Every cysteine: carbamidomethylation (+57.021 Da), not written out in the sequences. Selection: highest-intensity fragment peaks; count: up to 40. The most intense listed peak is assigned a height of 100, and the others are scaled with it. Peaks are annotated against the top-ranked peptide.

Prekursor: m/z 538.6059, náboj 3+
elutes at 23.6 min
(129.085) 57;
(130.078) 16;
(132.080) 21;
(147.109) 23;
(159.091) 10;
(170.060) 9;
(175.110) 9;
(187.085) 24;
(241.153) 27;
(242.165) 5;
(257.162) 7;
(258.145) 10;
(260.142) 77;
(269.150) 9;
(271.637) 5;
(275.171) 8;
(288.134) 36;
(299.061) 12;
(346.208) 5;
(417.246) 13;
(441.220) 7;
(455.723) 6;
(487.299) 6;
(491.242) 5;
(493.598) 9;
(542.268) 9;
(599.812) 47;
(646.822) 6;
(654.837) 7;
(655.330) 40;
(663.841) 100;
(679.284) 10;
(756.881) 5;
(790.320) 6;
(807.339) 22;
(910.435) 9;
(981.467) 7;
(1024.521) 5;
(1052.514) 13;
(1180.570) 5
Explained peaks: 275.171 is y2; 346.208 is y3; 417.246 is y4; 599.812 is y11²⁺; 663.841 is y12²⁺; 756.881 is y13²⁺; 288.134 is b2; 257.162 is y2-H2O; 258.145 is y2-NH3; 654.837 is y12-H2O²⁺; 655.330 is y12-NH3²⁺; 260.142 is a2; 159.091 is imm W
Candidates: {"TWQGRPENVEAAQK": "fairly confident"}
Modifications: none
Molecular formula: C69H108N22O23
Theoretical neutral mass: 1612.7958 Da
Share of listed intensity explained: 52%
Observed mass: 1612.796 Da
Order not fixed by the main ion series: G4-E10, Q13-K14

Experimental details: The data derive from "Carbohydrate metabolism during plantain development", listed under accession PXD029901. Sample source (organism): Musa AAB Group. Experimental condition: material: fruit pulp; extract: phenol extraction, ammonium acetate precipitation, tryptic digest. For digestion, trypsin was used. The mass spectrometer was Q Exactive.